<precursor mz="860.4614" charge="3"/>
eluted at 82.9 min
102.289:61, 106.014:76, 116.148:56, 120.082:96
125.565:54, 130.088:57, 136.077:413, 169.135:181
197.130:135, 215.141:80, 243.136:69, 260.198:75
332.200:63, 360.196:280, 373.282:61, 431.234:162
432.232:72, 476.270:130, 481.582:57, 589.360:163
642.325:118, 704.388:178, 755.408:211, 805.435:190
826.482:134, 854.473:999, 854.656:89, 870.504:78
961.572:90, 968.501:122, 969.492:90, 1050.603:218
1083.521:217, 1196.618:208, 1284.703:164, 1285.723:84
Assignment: RQIEDLVPVYAVLDYTN[+0.9840]SEIIK - 0.99
Modified residues: deamidation on N17
Elemental formula: C117H187N27O38
Intensity explained: 83%
Protein match: Acetolactate synthase small subunit, mitochondrial (ILV6, P25605)
Protein positions: 137-158
Marked peaks: y(1)-NH3+ = 130.088 | Y immonium = 136.077 | internal-VP-CO = 169.135 | internal-VP = 197.130 | internal-IE-CO = 215.141 | internal-IE = 243.136 | y(2)+ = 260.198 | internal-PVY = 360.196 | y(3)+ = 373.282 | internal-PVYA = 431.234 | b(8)++ = 476.270 | y(5)+ = 589.360 | b(5)+ = 642.325 | y(6)+ = 704.388 | b(6)+ = 755.408 | y(7)+ = 805.435 | a(7)+ = 826.482 | b(7)+ = 854.473 | y(8)+ = 968.501 | b(9)+ = 1050.603 | y(9)+ = 1083.521 | y(10)+ = 1196.618 | b(11)+ = 1284.703

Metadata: Organism of origin: Saccharomyces cerevisiae. Sample details: material: mitochondria; genotype: fmp40 deletion; method: Orbitrap Exploris 480, DDA positive mode. The protease here was trypsin. Tandem mass spectra were obtained by HCD.